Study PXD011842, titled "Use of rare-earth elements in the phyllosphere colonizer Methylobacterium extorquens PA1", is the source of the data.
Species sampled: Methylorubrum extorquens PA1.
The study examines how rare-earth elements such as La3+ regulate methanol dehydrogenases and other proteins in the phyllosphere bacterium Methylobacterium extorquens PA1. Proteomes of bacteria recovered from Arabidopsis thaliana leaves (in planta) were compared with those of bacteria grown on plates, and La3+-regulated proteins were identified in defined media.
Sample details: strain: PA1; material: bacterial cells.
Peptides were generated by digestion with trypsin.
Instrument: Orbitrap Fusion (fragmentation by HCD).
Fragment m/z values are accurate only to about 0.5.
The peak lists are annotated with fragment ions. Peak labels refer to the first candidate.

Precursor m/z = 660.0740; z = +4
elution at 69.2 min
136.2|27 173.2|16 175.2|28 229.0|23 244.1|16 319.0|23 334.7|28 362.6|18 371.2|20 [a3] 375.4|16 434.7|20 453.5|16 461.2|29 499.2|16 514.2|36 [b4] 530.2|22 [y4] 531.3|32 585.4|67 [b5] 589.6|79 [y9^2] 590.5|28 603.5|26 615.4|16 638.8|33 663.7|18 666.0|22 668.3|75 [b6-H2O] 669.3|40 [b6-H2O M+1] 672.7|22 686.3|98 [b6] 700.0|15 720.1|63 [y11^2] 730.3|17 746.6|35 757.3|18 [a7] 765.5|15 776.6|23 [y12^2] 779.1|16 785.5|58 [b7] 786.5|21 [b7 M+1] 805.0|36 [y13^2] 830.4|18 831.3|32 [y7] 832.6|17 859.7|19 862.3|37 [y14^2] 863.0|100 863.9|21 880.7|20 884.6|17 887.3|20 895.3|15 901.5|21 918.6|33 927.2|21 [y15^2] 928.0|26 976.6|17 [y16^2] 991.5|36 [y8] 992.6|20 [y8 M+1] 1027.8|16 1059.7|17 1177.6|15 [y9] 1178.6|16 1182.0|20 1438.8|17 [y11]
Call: IREDATVEN(+0.98)GLNFWC(+57.02)VSDNLRK, 80%; else IREDATVENGLNFWC(+57.02)VSDN(+0.98)LRK, 10%
These differ only in where the modification sits.
Precursor neutral mass: 2636.267 Da